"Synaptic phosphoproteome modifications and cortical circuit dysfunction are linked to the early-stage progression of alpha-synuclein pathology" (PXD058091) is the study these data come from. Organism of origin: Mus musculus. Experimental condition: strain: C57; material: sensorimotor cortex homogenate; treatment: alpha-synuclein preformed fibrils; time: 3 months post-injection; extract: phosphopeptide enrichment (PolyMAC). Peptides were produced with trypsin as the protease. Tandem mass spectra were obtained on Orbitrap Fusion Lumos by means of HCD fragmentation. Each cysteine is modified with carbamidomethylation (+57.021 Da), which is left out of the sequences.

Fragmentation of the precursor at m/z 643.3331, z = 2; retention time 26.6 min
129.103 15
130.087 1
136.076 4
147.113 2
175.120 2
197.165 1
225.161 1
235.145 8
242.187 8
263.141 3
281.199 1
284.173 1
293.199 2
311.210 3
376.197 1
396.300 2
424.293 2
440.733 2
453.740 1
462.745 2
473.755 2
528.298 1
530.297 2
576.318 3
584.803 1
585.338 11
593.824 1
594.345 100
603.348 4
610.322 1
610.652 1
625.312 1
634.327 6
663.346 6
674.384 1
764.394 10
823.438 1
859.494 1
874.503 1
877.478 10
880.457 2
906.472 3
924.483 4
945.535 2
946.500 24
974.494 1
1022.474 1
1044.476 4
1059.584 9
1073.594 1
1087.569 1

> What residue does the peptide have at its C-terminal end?
Residue: arginine (R).

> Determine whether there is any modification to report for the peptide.
Yes. Present: phosphorylation on S3.

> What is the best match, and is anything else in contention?
KLS(ph)LTSSLNSR (confidence 0.99)

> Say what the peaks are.
175.12 y1
225.16 b2-17
242.19 b2
311.21 b3-98
376.20 y3
424.29 b4-98
473.76 y9-98(2+)
530.30 y10-98(2+)
576.32 y5
594.35 precursor-98(2+)
634.33 precursor-18(2+)
663.35 y6
764.39 y7
877.48 y8
946.50 y9-98
1044.48 y9
1059.58 y10-98